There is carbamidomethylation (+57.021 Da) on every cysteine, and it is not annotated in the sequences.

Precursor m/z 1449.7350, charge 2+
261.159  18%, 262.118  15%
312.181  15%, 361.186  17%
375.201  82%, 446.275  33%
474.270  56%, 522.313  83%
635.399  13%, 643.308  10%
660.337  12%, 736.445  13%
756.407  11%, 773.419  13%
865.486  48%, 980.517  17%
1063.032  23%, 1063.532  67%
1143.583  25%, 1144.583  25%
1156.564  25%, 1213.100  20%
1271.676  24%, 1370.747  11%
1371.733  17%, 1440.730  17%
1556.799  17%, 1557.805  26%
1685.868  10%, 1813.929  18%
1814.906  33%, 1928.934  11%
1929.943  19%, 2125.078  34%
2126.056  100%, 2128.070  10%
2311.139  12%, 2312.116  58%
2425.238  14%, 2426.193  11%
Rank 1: IFNVIGEPVDEQ(deam)GEVKYDETLPIHR [90%]
PTMs: deamidation on Q12
Precursor mass error: +3.7 ppm
Share of listed intensity explained: 84%
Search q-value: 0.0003
Precursor neutral mass: 2897.455 Da
Residues the ladder does not order: I1-F2, G6-E7, P8-V9, G13-E14, P22-I23, H24-R25
Ion assignments:
* 261.159 = b2
* 262.118 = FN internal
* 312.181 = y2
* 361.186 = FNV internal
* 375.201 = b3
* 446.275 = a4
* 474.270 = b4
* 522.313 = y4
* 635.399 = y5
* 736.445 = y6
* 756.407 = b7-NH3
* 773.419 = b7
* 865.486 = y7
* 980.517 = y8
* 1063.532 = y18++
* 1143.583 = y9
* 1144.583 = y9 isotope
* 1156.564 = y20++
* 1213.100 = y21++
* 1271.676 = y10
* 1370.747 = y11
* 1440.730 = prec-H2O++
* 1556.799 = y13
* 1557.805 = y13 isotope
* 1685.868 = y14
* 1814.906 = y15
* 1929.943 = y16
* 2126.056 = y18
* 2312.116 = y20

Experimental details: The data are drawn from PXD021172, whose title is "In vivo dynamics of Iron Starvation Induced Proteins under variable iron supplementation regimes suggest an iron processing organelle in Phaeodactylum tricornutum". The specimen is from Phaeodactylum tricornutum. The proteins underwent trypsin digestion. Instrument: Q Exactive Plus.